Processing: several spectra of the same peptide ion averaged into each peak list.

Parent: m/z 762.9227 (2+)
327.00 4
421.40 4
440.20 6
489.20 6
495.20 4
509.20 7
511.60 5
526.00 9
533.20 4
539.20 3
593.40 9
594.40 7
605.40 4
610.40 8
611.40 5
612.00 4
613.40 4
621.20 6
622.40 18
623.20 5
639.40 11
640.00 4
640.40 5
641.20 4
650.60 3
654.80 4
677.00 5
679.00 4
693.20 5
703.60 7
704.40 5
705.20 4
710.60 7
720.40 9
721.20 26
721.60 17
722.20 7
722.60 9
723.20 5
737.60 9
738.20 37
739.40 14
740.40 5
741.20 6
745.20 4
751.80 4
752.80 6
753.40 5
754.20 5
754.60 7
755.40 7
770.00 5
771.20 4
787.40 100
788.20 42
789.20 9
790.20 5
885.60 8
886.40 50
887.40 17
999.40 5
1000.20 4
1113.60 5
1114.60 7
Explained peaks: 489.20 = y4, 787.40 = y7, 886.40 = y8, 999.40 = y9, 1113.60 = y10, 526.00 = b5, 639.40 = b6, 738.20 = b7, 509.20 = b5-NH3, 622.40 = b6-NH3, 720.40 = b7-H2O, 721.20 = b7-NH3, 887.40 = y8 M+1
Best candidate: VLAQNIVPSNLNDK
Assignment confidence: fairly confident
Could also be: none close
Mods: none
Chemical formula: C66H113N19O22
Calculated mass: 1523.8308 Da
Explained intensity: 48%
Stretches of unproven order: V1-Q4, P8-N10, L11-K14

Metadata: The sample under study is from Danio rerio. The peptide ions were fragmented by CID. Fragment tolerance: 0.5 m/z.